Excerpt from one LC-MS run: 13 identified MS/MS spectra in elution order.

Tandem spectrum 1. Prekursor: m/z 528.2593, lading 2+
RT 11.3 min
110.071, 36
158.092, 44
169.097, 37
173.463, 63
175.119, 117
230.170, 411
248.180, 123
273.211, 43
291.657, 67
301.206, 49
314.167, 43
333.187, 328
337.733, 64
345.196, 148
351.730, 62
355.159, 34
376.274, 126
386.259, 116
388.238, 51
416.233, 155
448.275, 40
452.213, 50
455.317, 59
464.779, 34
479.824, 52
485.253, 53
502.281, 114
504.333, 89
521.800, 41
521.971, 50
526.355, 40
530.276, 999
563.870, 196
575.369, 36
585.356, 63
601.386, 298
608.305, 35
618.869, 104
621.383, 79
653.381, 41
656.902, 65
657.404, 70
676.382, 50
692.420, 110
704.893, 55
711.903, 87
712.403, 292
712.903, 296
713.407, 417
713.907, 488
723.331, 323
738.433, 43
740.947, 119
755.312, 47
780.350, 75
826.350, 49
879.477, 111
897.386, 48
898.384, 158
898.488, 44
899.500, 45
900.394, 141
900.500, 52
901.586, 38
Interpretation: [+229.1629]-AFC[+57.0215]DGTR - good, 90%
Taxon: Chaetomium thermophilum; Measured neutral mass: 1054.504 Da; Order not shown by the fragments: none
Assignments:
intact tag: 230.170
y3: 333.187
b4: 723.331
y1: 175.119
b5: 780.350
b1: 301.206
y6: 755.312
y1-NH3: 158.092
a1: 273.211
b2: 448.275
b3: 608.305

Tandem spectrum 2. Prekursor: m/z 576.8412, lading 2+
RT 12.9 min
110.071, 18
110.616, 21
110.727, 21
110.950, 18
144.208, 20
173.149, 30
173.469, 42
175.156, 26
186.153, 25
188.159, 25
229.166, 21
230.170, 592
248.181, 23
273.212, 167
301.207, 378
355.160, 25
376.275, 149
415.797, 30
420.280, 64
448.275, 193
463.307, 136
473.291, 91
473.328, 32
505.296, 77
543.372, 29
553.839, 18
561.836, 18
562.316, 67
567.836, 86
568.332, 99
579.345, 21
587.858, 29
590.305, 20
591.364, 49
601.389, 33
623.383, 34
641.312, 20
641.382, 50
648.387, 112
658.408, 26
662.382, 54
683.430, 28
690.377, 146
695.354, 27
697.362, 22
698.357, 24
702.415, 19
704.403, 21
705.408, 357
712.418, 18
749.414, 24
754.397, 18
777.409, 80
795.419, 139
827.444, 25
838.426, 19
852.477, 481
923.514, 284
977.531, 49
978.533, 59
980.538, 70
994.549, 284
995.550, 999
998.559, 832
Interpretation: [+229.1629]-AFGGQSK[+229.1629] - firm, 99%
Taxon: Chaetomium thermophilum; Measured neutral mass: 1151.668 Da; Order not shown by the fragments: none
Assignments:
intact tag: 230.170
y6: 852.477
b1: 301.207
y5: 705.408
b2: 448.275
a1: 273.212
y1: 376.275
b5: 690.377
y2: 463.307
y4: 648.387
precursor-NH3^2: 568.332
precursor-H2O^2: 567.836
b6: 777.409
b3: 505.296
b4: 562.316
a2: 420.280
a5: 662.382
y3: 591.364
a6: 749.414

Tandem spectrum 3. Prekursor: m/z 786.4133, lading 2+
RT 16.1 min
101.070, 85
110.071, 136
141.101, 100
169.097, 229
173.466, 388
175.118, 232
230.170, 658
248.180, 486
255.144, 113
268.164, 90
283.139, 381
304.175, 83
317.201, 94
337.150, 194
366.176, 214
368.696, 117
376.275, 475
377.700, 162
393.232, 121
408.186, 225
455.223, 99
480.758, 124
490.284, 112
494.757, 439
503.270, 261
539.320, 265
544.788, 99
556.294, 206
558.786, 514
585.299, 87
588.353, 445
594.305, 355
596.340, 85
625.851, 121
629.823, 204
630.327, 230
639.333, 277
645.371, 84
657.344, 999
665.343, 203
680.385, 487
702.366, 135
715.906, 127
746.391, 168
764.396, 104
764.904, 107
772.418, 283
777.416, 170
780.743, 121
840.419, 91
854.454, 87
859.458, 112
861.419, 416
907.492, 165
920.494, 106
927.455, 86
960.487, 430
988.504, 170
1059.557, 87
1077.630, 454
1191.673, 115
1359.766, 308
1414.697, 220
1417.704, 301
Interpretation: [+229.1629]-SQSLSSTAATSFR - good, 90%
Taxon: Chaetomium thermophilum; Measured neutral mass: 1570.812 Da; Order not shown by the fragments: Q2-L4, S6-T7, A8-F12
Assignments:
intact tag: 230.170
y1: 175.118
precursor-H2O^2: 777.416
b7: 920.494
y9-H2O^2: 455.223
b1: 317.201
y8: 840.419
y9: 927.455
imm Q: 101.070
b4: 645.371
y2-H2O: 304.175

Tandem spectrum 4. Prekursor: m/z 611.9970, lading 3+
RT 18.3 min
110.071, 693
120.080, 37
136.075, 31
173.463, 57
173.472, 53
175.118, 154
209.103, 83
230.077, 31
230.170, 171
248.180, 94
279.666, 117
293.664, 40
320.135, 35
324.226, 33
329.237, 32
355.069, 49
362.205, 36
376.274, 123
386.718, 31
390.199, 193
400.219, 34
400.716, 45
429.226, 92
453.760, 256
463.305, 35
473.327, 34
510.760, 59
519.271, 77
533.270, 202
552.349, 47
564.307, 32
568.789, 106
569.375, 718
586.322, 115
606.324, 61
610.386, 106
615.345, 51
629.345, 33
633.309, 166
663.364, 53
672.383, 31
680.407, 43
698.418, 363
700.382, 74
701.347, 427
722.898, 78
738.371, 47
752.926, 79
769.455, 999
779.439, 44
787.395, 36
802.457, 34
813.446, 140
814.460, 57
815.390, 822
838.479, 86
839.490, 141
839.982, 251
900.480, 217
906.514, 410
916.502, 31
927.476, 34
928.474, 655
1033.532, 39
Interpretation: [+229.1629]-C[+57.0215]PVDNLHAEPLIAR - firm, 99%
Taxon: Chaetomium thermophilum; Measured neutral mass: 1832.969 Da; Order not shown by the fragments: P2-V3, P10-L11, I12-A13
Assignments:
y7: 769.455
b5: 815.390
y5: 569.375
imm H: 110.071
b6: 928.474
b4: 701.347
y8: 906.514
y6: 698.418
y8^2: 453.760
a6: 900.480
b7^2: 533.270
b1: 390.199
intact tag: 230.170
b9^2: 633.309
y1: 175.118
b3: 586.322
b8^2: 568.789
int(HA): 209.103
y13^2: 722.898
precursor-NH3^3: 606.324
y5-NH3: 552.349
b11^2: 738.371
y6-H2O: 680.407
a5: 787.395
a1: 362.205
int(PLI): 324.226
int(DN): 230.077

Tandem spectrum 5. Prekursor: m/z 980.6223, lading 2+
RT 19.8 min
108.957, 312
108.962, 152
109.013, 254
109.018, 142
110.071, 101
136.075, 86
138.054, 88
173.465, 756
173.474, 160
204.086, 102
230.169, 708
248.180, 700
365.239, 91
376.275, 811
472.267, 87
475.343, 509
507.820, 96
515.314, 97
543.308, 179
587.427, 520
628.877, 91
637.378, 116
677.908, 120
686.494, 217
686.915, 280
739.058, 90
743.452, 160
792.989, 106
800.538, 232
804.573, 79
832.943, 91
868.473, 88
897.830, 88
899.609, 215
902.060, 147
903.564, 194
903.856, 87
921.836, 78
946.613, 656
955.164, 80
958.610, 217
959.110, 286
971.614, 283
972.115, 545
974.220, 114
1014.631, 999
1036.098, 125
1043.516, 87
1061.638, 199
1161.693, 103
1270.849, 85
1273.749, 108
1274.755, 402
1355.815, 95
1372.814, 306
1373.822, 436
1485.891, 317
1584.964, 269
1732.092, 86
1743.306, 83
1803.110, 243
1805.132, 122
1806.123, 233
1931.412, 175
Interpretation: [+229.1629]-K[+229.1629]VNVDGTTVIVK[+229.1629] - firm, 99%
Taxon: Chaetomium thermophilum; Measured neutral mass: 1959.230 Da; Order not shown by the fragments: G6-T8
Assignments:
b5: 1014.631
y1: 376.275
intact tag: 230.169
y7: 946.613
precursor-NH3^2: 972.115
b1: 587.427
y2: 475.343
y11: 1373.822
y10: 1274.755
b10: 1485.891
b9: 1372.814
precursor-H2O^2: 971.614
b9^2: 686.915
b11: 1584.964
b3: 800.538
b2: 686.494
b4: 899.609
y8: 1061.638
b10^2: 743.452
b9-H2O^2: 677.908
b8^2: 637.378
b8: 1273.749
b11^2: 792.989

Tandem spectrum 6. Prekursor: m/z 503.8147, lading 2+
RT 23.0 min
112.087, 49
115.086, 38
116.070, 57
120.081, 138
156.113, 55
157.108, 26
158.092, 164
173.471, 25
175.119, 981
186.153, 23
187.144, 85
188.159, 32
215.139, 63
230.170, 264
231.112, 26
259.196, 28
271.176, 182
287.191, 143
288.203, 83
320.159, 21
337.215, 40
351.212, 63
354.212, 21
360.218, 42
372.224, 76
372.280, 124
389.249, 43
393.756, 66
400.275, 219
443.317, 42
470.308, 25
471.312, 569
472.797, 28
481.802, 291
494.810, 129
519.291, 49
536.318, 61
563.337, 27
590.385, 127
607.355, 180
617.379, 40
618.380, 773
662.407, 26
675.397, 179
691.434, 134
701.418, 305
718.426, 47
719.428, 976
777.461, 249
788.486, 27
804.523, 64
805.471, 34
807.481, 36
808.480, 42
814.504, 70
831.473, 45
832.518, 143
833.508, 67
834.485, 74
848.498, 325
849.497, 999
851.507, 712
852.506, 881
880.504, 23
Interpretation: [+229.1629]-GIAFTIR - firm, 99%
Taxon: Chaetomium thermophilum; Measured neutral mass: 1005.615 Da; Order not shown by the fragments: none
Assignments:
y1: 175.119
b5: 719.428
b4: 618.380
b3: 471.312
b5-H2O: 701.418
intact tag: 230.170
b2: 400.275
y2-NH3: 271.176
y5: 607.355
y1-NH3: 158.092
b6: 832.518
b1: 287.191
imm F: 120.081
a5: 691.434
precursor-H2O^2: 494.810
a4: 590.385
a2: 372.280
int(TI-CO): 187.144
y2: 288.203
y3-NH3: 372.224
b6-H2O: 814.504
int(TI): 215.139
y4: 536.318
y4-NH3: 519.291
imm R-NH3: 112.087
y3: 389.249
a3: 443.317
a1: 259.196
y1-H2O: 157.108
int(AFT): 320.159

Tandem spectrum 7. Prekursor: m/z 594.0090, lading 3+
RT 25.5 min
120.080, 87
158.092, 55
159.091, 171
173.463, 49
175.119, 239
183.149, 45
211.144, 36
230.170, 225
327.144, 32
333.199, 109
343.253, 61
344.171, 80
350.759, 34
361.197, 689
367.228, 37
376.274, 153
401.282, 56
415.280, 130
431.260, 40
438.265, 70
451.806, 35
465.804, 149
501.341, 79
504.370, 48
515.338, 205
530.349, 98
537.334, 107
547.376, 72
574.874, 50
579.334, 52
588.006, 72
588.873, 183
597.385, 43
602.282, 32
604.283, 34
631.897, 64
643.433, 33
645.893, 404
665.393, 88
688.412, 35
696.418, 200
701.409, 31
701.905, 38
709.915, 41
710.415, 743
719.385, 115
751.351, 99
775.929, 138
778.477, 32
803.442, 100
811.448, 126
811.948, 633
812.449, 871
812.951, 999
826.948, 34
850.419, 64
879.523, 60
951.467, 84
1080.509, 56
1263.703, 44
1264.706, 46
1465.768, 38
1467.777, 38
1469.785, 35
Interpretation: [+229.1629]-LK[+229.1629]ETVFNEWR - firm, 99%
Taxon: Chaetomium thermophilum; Measured neutral mass: 1779.005 Da; Order not shown by the fragments: none
Assignments:
b8^2: 710.415
y2: 361.197
b7^2: 645.893
y1: 175.119
intact tag: 230.170
b5^2: 515.338
b6^2: 588.873
imm W: 159.091
b4^2: 465.804
b3^2: 415.280
y9^2: 719.385
y5: 751.351
imm F: 120.080
y7: 951.467
y2-NH3: 344.171
precursor-H2O^3: 588.006
y6: 850.419
b1: 343.253
y8: 1080.509
y1-NH3: 158.092
b8-NH3^2: 701.905
y4: 604.283
b2^2: 350.759
b8-H2O^2: 701.409

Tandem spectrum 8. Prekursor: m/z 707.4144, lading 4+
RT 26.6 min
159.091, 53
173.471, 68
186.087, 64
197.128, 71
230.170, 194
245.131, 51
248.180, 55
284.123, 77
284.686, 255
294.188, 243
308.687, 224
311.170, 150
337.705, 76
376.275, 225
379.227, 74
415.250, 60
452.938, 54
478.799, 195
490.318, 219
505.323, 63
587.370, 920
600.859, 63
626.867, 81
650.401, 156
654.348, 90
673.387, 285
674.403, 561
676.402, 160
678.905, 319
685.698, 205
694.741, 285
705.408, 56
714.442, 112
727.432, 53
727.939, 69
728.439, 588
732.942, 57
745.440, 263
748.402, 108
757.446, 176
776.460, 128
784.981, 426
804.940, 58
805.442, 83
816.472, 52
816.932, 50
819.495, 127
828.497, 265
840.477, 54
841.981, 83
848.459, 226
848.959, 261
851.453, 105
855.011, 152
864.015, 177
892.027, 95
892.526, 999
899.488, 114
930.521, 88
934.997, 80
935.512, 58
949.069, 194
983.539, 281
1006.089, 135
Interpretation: [+229.1629]-GQPSK[+229.1629]PFVGVLSAGINAASPNK[+229.1629] - firm, 99%
Taxon: Escherichia coli; Measured neutral mass: 2825.628 Da; Order not shown by the fragments: G1-Q2, P3-K5, P6-F7
Assignments:
b14^2: 892.526
y3: 587.370
b10^2: 728.439
y4: 674.403
b11^2: 784.981
b9^2: 678.905
b12^2: 828.497
y5: 745.440
y3^2: 294.188
y1: 376.275
y2: 490.318
b5^2: 478.799
b15^2: 949.069
intact tag: 230.170
b13^2: 864.015
b8^2: 650.401
b13-H2O^2: 855.011
b16^2: 1006.089
b11-NH3^2: 776.460
b12-H2O^2: 819.495
y7: 930.521
y4^2: 337.705
int(NA): 186.087
b7^2: 600.859
b2: 415.250
y5-H2O: 727.432
y6: 816.472

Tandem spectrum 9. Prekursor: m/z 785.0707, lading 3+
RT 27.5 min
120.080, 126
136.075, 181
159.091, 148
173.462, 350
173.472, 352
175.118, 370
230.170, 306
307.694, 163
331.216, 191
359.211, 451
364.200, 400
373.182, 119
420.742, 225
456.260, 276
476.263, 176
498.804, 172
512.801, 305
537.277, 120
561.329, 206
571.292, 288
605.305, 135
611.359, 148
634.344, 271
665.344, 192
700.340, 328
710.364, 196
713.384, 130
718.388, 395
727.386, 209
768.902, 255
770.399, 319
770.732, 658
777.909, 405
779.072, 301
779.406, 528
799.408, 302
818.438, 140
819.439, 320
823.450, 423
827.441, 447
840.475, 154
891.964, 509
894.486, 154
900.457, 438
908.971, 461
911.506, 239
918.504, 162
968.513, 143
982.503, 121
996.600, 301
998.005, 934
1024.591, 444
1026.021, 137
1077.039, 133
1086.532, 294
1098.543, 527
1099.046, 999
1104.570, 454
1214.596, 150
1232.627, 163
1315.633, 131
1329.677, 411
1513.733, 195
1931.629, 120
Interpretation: [+229.1629]-EPDRLPTTQWTVYFSQR - firm, 99%
Taxon: Chaetomium thermophilum; Measured neutral mass: 2352.190 Da; Order not shown by the fragments: P6-T7
Assignments:
y16^2: 998.005
precursor-NH3^3: 779.406
y14^2: 891.964
b13^2: 908.971
b1: 359.211
b12^2: 827.441
y7: 900.457
b5-NH3: 823.450
b11^2: 777.909
b4^2: 364.200
y1: 175.118
y5: 700.340
intact tag: 230.170
y6: 799.408
precursor-H2O^3: 779.072
y8: 1086.532
b3: 571.292
b2: 456.260
b9^2: 634.344
b11-H2O^2: 768.902
b5^2: 420.742
b4: 727.386
b4-NH3: 710.364
y12: 1513.733
a1: 331.216
imm Y: 136.075
b5: 840.475
y9: 1214.596
imm W: 159.091
b12-H2O^2: 818.438
b15^2: 1026.021
y10: 1315.633
imm F: 120.080
b14^2: 982.503
y4: 537.277
y3-NH3: 373.182

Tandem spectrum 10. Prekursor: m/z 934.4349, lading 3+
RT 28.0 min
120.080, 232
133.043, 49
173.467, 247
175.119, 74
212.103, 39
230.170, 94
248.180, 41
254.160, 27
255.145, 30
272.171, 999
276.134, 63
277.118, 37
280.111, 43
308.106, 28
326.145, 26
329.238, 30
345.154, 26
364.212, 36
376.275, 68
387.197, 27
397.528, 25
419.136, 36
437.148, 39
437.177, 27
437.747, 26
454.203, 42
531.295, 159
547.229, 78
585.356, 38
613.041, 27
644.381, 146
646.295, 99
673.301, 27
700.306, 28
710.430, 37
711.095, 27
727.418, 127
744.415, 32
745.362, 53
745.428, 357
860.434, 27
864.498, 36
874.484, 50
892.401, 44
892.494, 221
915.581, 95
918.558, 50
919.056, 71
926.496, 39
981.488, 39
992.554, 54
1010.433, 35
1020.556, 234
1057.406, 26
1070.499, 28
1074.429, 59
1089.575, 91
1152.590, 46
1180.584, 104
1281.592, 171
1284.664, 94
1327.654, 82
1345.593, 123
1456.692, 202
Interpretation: [+229.1629]-VSDLTFQC[+57.0215]FEPNNQM[+15.9949]VVC[+57.0215]DPR - firm, 99%
Taxon: Chaetomium thermophilum; Measured neutral mass: 2800.283 Da; Order not shown by the fragments: S2-D3, P11-Q14
Assignments:
y2: 272.171
b5: 745.428
b7: 1020.556
imm F: 120.080
b6: 892.494
b10: 1456.692
y11-CH4SO: 1281.592
b3: 531.295
b4: 644.381
b5-H2O: 727.418
y11: 1345.593
b8: 1180.584
y5: 646.295
intact tag: 230.170
b9: 1327.654
y4: 547.229
y1: 175.119
int(FQ): 276.134
a7: 992.554
y6: 745.362
b6-H2O: 874.484
imm C(cam): 133.043
a8: 1152.590
y7: 892.401
int(C[+57.0215]F-CO): 280.111
int(PNNQ): 454.203
int(PN): 212.103
int(C[+57.0215]FE): 437.148
int(FE): 277.118
int(C[+57.0215]FE-H2O): 419.136
a6: 864.498
b1: 329.238
y2-NH3: 255.145
int(C[+57.0215]F): 308.106
y9-CH4SO: 1070.499
int(PNNQM[+15.9949]V): 700.306
y3: 387.197
y11^2: 673.301
y2-H2O: 254.160
int(PNN): 326.145

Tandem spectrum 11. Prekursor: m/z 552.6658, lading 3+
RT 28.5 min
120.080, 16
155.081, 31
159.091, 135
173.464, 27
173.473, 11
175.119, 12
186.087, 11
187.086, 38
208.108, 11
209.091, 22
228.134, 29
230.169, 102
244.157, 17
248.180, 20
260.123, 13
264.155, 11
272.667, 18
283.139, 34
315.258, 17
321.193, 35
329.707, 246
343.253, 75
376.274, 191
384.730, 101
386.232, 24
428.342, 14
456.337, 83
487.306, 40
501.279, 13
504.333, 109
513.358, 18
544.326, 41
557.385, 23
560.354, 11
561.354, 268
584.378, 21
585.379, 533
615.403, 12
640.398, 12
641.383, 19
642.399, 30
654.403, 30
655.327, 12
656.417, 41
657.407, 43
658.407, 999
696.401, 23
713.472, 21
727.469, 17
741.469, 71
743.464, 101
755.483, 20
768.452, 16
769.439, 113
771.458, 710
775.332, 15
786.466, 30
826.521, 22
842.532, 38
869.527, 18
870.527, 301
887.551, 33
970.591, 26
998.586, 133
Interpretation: [+229.1629]-LIEWVQPGQK[+229.1629] - firm, 99%
Taxon: Chaetomium thermophilum; Measured neutral mass: 1654.976 Da; Order not shown by the fragments: none
Assignments:
y4: 658.407
b4: 771.458
b3: 585.379
b5: 870.527
y3: 561.354
y4^2: 329.707
y1: 376.274
imm W: 159.091
b6: 998.586
y5-NH3: 769.439
y2: 504.333
intact tag: 230.169
a4: 743.464
b2: 456.337
b1: 343.253
y3-NH3: 544.326
y2-NH3: 487.306
a5: 842.532
y4-NH3^2: 321.193
int(QPG): 283.139
int(PG): 155.081
y5: 786.466
int(VQ): 228.134
a6: 970.591
a3: 557.385
y4-NH3: 641.383
y3-NH3^2: 272.667
y2-NH3^2: 244.157
a1: 315.258
a2: 428.342
y4-H2O: 640.398
int(GQ): 186.087

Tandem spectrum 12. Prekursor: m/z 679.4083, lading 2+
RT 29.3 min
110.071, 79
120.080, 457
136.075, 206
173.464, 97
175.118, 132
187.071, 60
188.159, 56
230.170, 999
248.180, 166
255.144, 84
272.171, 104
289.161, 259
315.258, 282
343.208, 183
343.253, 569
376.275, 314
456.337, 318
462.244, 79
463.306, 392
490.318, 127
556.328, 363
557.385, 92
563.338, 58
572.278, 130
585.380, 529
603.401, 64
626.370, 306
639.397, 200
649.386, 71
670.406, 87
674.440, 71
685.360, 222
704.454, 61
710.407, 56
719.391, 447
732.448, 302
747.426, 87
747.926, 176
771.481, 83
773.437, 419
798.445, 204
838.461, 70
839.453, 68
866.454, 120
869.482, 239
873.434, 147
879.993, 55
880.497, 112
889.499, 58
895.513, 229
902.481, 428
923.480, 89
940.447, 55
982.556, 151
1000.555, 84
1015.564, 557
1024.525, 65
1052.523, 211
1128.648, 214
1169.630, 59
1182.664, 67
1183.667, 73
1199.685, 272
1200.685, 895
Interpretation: [+229.1629]-LLEFYSK[+229.1629] - firm, 99%
Taxon: Chaetomium thermophilum; Measured neutral mass: 1356.802 Da; Order not shown by the fragments: none
Assignments:
intact tag: 230.170
b1: 343.253
y6: 1015.564
b3: 585.380
imm F: 120.080
y5: 902.481
y4: 773.437
y2: 463.306
b2: 456.337
y1: 376.275
y3: 626.370
b4: 732.448
a1: 315.258
b5: 895.513
imm Y: 136.075
a3: 557.385
precursor-H2O^2: 670.406
a4: 704.454

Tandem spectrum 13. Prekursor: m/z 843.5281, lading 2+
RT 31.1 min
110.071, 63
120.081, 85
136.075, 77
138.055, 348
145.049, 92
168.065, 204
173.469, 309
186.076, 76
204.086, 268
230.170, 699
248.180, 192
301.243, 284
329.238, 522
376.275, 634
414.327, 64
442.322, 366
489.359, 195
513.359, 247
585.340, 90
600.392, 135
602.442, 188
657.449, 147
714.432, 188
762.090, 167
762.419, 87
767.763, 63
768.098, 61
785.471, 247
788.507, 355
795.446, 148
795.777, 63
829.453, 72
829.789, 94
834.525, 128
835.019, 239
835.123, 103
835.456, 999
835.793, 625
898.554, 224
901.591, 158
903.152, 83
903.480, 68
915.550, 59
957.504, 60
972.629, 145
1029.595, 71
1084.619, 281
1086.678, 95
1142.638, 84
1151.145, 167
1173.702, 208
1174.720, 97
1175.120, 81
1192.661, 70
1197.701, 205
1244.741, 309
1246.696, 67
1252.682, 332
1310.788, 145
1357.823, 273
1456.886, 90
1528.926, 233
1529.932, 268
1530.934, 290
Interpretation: [+229.1629]-VIASNALGELIK[+229.1629] - firm, 99%
Taxon: Chaetomium thermophilum; Measured neutral mass: 1685.042 Da; Order not shown by the fragments: G8-E9
Assignments:
intact tag: 230.170
y1: 376.275
b1: 329.238
b2: 442.322
y5: 788.507
y10: 1244.741
a1: 301.243
b9: 1084.619
y11: 1357.823
b3: 513.359
b6: 785.471
precursor-NH3^2: 835.019
b7: 898.554
y9: 1173.702
b10: 1197.701
y2: 489.359
y3: 602.442
b5: 714.432
y6: 901.591
y7: 972.629
b11: 1310.788
b4: 600.392
precursor-H2O^2: 834.525
y8: 1086.678
a2: 414.327

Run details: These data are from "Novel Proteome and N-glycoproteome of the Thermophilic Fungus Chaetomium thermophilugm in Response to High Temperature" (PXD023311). The biological material was derived from Thermochaetoides thermophila. Experimental condition: strain: CGMCC 3.17990; material: mycelium; medium: CCM medium; time: 3 days growth; temperature: 30, 50 and 55 °C mixed in one TMT set; fraction: 17. Enzyme used for proteolysis: trypsin. Instrument: Q Exactive Plus; fragmentation: HCD.